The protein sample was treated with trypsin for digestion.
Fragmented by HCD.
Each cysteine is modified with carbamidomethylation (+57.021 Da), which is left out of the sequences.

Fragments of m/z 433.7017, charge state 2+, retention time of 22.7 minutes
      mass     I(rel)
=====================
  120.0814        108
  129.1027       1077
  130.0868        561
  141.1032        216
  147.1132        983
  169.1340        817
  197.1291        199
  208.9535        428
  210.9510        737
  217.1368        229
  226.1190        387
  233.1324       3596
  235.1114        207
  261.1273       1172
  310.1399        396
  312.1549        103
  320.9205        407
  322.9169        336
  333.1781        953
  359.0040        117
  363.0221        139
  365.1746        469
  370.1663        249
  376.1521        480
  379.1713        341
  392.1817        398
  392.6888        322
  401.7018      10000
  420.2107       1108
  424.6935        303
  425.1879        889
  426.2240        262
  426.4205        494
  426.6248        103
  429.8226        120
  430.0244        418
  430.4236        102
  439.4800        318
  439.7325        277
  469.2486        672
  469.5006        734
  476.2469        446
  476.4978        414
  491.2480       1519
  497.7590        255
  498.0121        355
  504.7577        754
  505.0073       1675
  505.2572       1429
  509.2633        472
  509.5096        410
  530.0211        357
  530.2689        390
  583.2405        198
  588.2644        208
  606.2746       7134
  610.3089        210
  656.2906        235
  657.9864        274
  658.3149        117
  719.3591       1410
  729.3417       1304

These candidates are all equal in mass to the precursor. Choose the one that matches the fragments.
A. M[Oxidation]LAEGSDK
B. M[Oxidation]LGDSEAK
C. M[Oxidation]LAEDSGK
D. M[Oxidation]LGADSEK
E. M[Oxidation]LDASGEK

It's E: M[Oxidation]LDASGEK.

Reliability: 99%
Explained peaks: 129.1027 is y1-H2O | 130.0868 is y1-NH3 | 147.1132 is y1 | 197.1291 is b2-CH4SO | 233.1324 is a2 | 261.1273 is b2 | 312.1549 is b3-CH4SO | 333.1781 is y3 | 376.1521 is b3 | 401.7018 is parent-CH4SO²⁺ | 420.2107 is y4 | 424.6935 is parent-H2O²⁺ | 425.1879 is parent-NH3²⁺ | 491.2480 is y5 | 588.2644 is y6-H2O | 606.2746 is y6 | 656.2906 is b7-CH4SO | 719.3591 is y7